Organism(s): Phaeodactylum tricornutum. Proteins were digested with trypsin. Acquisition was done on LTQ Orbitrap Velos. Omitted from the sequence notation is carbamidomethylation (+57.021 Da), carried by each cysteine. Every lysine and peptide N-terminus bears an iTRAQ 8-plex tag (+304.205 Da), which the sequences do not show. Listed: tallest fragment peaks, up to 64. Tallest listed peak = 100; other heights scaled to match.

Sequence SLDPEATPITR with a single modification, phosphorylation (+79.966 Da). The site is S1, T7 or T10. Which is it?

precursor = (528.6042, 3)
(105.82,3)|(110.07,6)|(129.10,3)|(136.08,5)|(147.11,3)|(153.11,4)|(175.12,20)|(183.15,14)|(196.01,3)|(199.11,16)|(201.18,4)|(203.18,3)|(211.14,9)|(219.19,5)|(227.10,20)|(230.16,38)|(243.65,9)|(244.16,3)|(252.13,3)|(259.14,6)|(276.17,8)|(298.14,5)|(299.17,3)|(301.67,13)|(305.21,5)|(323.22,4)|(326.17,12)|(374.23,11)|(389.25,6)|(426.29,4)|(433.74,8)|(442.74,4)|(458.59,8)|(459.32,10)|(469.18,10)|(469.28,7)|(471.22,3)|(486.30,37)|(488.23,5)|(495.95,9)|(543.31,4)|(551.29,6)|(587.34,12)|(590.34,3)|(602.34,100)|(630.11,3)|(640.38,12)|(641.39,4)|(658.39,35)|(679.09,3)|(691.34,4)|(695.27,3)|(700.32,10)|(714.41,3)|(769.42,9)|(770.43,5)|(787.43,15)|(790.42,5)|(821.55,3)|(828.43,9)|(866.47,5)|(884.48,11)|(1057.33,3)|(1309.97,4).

When tested against y5 at 587.34, y6 at 658.39 and y7 at 787.43, the placement at S1 holds and the placement at T7 does not. Modification at S1 explains y4 at 486.30, y6 at 658.39 and y7 at 787.43; modification at T10 does not. The site turns out to be S1: S[+79.9663]LDPEATPITR.

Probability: 99%
Peak identities: y1 at 175.12, PI-CO internal at 183.15, TP internal at 199.11, PI internal at 211.14, PE internal at 227.10, y4 2+ at 243.65, y2-NH3 at 259.14, y2 at 276.17, PEA internal at 298.14, cleaved tag at 305.21, LDP internal at 326.17, y3 at 389.25, y8-H2O 2+ at 433.74, y8 2+ at 442.74, y4-NH3 at 469.28, y4 at 486.30, prec-H3PO4 3+ at 495.95, y5 at 587.34, b3-H3PO4 at 602.34, y6-H2O at 640.38, y6 at 658.39, b3 at 700.32, y7-H2O at 769.42, y7 at 787.43, b5-H3PO4 at 828.43, y8-H2O at 866.47, y8 at 884.48